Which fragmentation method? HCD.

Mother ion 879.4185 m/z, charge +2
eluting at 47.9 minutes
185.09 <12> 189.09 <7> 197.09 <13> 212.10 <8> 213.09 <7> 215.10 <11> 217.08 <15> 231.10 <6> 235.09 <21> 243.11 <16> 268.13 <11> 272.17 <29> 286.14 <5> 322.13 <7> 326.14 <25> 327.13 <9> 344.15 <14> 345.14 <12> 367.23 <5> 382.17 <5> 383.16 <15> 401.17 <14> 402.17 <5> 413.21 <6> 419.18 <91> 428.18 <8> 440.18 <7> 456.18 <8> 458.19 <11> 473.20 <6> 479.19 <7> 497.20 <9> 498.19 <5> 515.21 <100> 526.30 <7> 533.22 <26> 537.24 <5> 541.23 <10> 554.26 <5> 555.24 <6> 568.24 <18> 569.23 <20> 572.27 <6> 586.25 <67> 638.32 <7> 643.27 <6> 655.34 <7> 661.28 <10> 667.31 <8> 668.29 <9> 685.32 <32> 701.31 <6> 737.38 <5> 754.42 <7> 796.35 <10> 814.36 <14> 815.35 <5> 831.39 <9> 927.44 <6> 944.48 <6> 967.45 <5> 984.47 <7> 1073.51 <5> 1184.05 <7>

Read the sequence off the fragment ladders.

Precursor m/z 879.4185 at 2+ works out to 1756.822 Da neutral mass.

The y series goes from the C-terminus, and its starting value is water plus a proton (19.018):
y2 235.09: +216.07 = a gap that fits D + T, or E + S (order open)
y3 322.13: +87.04 = S
y4 419.18: +97.05 = P
y5 533.22: +114.04 = N
y6 661.28: +128.06 = Q
y8 831.39: +170.11 = a gap that fits A + V, or G + L/I (order open)
y9 944.48: +113.09 = L/I
y10 1073.51: +129.03 = E
MH+ exceeds the last y ion by 684.32, corresponding to a gap (residues unknown)

b series, N-terminal end first, starting from the mass of a proton (1.007):
b2 215.10: +214.09 = a gap that fits D + V (order open)
b3 344.15: +129.05 = E
b4 458.19: +114.04 = N
b5 515.21: +57.02 = G
b6 586.25: +71.04 = A
b7 685.32: +99.07 = V
b8 814.36: +129.04 = E
b9 927.44: +113.08 = L/I
b10 984.47: +57.03 = G

Given the precursor mass, the b ion at 984.47 and the y ion at 661.28 break bonds that are 113.09 apart: L/I

Together the steps give [214.09 Da]ENGAVELGLQNPS[216.07 Da], with each open stretch written as its mass. L = Leu or Ile.

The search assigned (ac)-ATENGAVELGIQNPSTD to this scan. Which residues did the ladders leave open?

(ac)-AT weighs 214.095, for the gap of 214.09.
TD weighs 216.075, for the gap of 216.07.
Its calculated mass is 1756.812 Da, and the precursor gives 1756.822.

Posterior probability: 99%
Marked peaks: b5 515.21, y4 419.18, b6 586.25, b7 685.32, y5 533.22, b3-H2O 326.14, y2 235.09, b6-NH3 569.23, b6-H2O 568.24, int QN 243.11, y2-H2O 217.08, b3 344.15, b8 814.36, y4-H2O 401.17, b2-H2O 197.09, int TEN 345.14, int PS 185.09, int PST-H2O 268.13, b4 458.19, b2 215.10, y6 661.28, b8-H2O 796.35, b5-H2O 497.20, int TEN-H2O 327.13, b7-NH3 668.29, y8 831.39, b7-H2O 667.31, int NP 212.10, b4-H2O 440.18, int TE-H2O 213.09, b10 984.47, int ST 189.09, y3 322.13, y9 944.48, int TE 231.10, b9 927.44, y6-H2O 643.27, y10 1073.51, int TENG 402.17, int PST 286.14